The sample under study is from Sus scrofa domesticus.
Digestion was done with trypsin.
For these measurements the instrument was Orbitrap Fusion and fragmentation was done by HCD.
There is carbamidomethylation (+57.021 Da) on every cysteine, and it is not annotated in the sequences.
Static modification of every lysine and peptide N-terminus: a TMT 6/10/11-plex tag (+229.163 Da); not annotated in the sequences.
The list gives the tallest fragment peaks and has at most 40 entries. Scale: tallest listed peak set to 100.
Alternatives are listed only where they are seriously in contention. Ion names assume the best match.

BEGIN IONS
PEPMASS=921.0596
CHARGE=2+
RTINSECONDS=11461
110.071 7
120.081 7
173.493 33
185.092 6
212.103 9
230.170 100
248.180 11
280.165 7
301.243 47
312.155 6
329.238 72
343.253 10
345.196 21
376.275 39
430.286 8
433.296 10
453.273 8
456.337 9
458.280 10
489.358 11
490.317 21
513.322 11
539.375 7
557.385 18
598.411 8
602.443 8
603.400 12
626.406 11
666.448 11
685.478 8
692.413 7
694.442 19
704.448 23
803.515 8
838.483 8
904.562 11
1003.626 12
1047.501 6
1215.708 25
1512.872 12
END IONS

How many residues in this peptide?
Residues: 14.

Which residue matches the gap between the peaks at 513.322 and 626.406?
The interval measures 113.084 and matches leucine or isoleucine (L/I), residue mass 113.084.

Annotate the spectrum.
y1 +K at 376.275; y2 +G at 433.296; y3 +G at 490.317; y4 +L at 603.400; y5 +T at 704.448; y6 +V at 803.515; y7 +T at 904.562; y8 +V at 1003.626; y10 +PD at 1215.708; y13 +PSL at 1512.872; b1 +V at 329.238; b3 +PS at 513.322; b4 +L at 626.406; b6 +PD at 838.483; a1 at 301.243; a4 at 598.411; int(PS) at 185.092; int(PDV) at 312.155; cleaved tag at 230.170

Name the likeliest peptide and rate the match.
1. VPSLPDVTVTLGGK	0.99